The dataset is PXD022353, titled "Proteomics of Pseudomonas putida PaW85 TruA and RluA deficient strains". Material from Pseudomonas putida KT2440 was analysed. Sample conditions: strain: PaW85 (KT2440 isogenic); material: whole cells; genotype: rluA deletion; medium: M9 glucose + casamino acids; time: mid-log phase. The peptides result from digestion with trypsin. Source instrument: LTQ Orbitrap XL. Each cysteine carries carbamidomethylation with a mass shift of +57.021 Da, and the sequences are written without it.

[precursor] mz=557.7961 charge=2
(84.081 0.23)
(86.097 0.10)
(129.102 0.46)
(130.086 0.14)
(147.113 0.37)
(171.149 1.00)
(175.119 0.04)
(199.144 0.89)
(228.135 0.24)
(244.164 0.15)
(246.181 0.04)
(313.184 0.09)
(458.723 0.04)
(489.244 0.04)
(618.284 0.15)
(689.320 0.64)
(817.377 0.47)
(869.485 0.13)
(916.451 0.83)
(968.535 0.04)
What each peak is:
175.119,y1 +R
489.244,y4 +QGE
618.284,y5 +E
689.320,y6 +A
817.377,y7 +Q
916.451,y8 +V
458.723,y8 2+
199.144,b2 +VV
171.149,a2
228.135,internal-VQ
Rank 1: VVVQAEQGER [very strong]
Calculated mass: 1113.5778 Da | Precursor error: -0.2 ppm | Bonds covered: 6 of 9 | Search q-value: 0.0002 | Observed mass: 1113.578 Da | Stretches of unproven order: Q7-E9